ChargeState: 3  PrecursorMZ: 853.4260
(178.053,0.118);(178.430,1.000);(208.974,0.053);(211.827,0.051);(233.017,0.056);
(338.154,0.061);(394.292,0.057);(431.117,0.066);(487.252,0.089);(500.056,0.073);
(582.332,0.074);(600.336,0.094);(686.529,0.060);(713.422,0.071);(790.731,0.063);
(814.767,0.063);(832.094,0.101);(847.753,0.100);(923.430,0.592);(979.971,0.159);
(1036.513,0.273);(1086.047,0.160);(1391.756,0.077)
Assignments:
- y16++, 923.430
- y17++, 979.971
- y18++, 1036.513
- y19++, 1086.047
- b5, 487.252
- b6, 600.336
- b7, 713.422
- b6-H2O, 582.332
- parent-CH4SO+++, 832.094
- parent-NH3+++, 847.753
Assignment: ATSQVLLPSKDVM[+15.9949]QGTDEHVVC[+57.0215]K, 0.60
Precursor neutral mass: 2557.256 Da

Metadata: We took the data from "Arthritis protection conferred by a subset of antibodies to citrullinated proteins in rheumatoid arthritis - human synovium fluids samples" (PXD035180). Biological source: Homo sapiens. Experimental condition: material: synovial fluid, immunoprecipitated; clinical group: rheumatoid arthritis. Proteins were subjected to digestion with trypsin. These are HCD spectra acquired on Orbitrap Fusion Lumos.